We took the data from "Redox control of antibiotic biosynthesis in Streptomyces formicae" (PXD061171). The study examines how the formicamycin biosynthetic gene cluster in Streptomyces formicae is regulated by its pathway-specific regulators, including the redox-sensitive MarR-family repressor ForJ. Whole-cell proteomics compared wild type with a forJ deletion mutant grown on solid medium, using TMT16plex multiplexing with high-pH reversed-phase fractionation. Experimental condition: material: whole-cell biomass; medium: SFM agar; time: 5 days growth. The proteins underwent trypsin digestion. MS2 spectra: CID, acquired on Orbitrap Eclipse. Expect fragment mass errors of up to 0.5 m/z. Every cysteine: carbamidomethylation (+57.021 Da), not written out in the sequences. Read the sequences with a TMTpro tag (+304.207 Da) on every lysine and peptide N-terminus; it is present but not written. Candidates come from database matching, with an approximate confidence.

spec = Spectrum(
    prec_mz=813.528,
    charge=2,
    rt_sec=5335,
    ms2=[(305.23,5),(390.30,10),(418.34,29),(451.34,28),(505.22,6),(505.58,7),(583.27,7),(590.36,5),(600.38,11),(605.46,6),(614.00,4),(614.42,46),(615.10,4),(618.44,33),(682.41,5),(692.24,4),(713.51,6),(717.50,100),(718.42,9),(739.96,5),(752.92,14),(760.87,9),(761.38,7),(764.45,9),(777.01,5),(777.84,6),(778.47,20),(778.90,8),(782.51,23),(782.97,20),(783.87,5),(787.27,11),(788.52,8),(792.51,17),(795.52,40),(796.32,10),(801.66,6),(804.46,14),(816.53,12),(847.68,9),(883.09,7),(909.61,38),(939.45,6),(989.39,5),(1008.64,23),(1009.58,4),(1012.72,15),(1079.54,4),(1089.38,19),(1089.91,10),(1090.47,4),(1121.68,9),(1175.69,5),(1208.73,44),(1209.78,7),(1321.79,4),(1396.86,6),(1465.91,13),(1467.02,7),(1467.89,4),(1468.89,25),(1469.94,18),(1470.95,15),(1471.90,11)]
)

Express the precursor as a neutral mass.
Neutral mass: 1625.041 Da; formula: (m/z − 1.00728) × 2.

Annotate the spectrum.
  451.34 y1
  614.42 y2
  713.51 y3
  909.61 y5
  1008.64 y6
  1121.68 y7
  1208.73 y8
  418.34 b1
  618.44 b3
  717.50 b4
  816.53 b5
  1012.72 b7
  1175.69 b8
  792.51 y4-H2O
  600.38 b3-H2O
  390.30 a1
  590.36 a3
  804.46 parent-H2O^2
  718.42 b4 iso1
  1009.58 y6 iso1
  1209.78 y8 iso1

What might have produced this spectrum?
ISIVVPVYK, probability 99%

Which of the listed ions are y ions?
y1, y2, y3, y5, y6, y7 and y8.

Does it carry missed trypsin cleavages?
No.

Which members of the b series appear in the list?
b1, b3, b4, b5, b7 and b8.

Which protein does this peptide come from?
CDP-glycosylpolyol phosphate:glycosylpolyol glycosylpolyolphosphotransferase (KY5_3162c, A0A291Q8Q4), residues 4 to 12.